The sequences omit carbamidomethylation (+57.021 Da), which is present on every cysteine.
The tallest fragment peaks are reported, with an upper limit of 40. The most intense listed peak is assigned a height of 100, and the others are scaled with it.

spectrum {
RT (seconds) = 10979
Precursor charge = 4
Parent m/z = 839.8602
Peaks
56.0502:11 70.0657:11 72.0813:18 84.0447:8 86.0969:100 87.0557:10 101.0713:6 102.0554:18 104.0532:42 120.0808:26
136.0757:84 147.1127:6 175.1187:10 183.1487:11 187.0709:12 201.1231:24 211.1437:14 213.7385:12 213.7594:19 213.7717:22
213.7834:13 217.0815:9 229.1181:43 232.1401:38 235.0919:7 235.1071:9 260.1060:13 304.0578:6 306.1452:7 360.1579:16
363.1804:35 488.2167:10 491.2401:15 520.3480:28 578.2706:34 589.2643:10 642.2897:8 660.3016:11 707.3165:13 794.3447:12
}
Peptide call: DLMQTAFDSGINMFDNAEAYAAGESESQMGR
Assignment confidence: 90%
Modifications: none
Molecular formula: C139H210N38O53S3
Calculated mass: 3355.4068 Da
Intensity explained: 78%
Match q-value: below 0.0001
Protein match: Voltage-gated potassium channel protein beta-2 subunit (CNAG_04209, J9VR76)
Organism: Cryptococcus neoformans
Stretches of unproven order: D1-L2, F7-E24
Marked peaks:
84.0447 immonium E-H2O
86.0969 immonium L/I
87.0557 immonium N
101.0713 immonium Q
102.0554 immonium E
104.0532 immonium M
120.0808 immonium F
136.0757 immonium Y
175.1187 y1
187.0709 int. GE
201.1231 a2
217.0815 int. ES
229.1181 b2
232.1401 y2
235.1071 int. AY
260.1060 int. MQ
306.1452 int. AYA
360.1579 b3
363.1804 y3
488.2167 b4
491.2401 y4
578.2706 y5
589.2643 b5
642.2897 b6-H2O
660.3016 b6
707.3165 y6
794.3447 y7

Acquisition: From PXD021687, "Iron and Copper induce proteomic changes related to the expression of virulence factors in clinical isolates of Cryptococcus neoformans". The sample was prepared from Cryptococcus neoformans VNI. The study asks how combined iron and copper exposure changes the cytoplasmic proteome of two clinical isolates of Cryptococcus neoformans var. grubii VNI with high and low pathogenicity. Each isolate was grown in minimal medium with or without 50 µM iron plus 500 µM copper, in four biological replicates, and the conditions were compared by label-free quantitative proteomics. The sample: strain: clinical isolate 2807 (VNI); material: cytoplasmic protein extract of yeast cells; medium: minimal medium. Proteolysis was carried out with trypsin. The mass spectrometer used for acquisition was Q Exactive HF.